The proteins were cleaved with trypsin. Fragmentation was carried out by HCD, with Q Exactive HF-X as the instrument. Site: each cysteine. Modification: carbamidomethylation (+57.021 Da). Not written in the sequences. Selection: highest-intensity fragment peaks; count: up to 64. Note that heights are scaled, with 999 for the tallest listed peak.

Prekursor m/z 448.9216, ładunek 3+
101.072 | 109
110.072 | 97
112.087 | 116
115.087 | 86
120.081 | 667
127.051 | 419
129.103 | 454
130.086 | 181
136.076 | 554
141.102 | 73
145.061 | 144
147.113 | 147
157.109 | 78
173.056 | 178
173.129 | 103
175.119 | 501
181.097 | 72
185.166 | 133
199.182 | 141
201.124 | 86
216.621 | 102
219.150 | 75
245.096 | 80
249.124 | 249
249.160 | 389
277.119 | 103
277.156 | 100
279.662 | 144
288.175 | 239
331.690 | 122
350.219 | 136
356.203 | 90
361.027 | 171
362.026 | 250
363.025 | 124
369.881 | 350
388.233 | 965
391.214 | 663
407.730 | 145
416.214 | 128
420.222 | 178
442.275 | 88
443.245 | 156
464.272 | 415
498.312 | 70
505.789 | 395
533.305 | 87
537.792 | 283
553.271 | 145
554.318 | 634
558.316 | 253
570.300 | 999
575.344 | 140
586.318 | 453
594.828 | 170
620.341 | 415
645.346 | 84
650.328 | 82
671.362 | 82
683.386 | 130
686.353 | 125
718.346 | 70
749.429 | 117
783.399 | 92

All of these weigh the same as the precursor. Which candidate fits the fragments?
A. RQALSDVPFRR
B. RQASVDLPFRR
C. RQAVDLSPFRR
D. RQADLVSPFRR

C

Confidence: 0.99
Ions assigned:
  175.119 y1
  575.344 y4
  288.175 y4++
  331.690 y5++
  388.233 y6++
  594.828 y10++
  356.203 b3
  570.300 b5
  683.386 b6
  157.109 y1-H2O
  558.316 y4-NH3
  279.662 y4-NH3++
  645.346 y5-NH3
  586.318 y10-NH3++
  553.271 b5-NH3
  443.245 precursor-NH3+++
  101.072 Imm-Q
  112.087 Imm-R-NH3
  120.081 Imm-F
Probably mixed in: LYSIASSR [z=2] - b2 277.156, y4 420.222, y5 533.305, y6 620.341, y7 783.399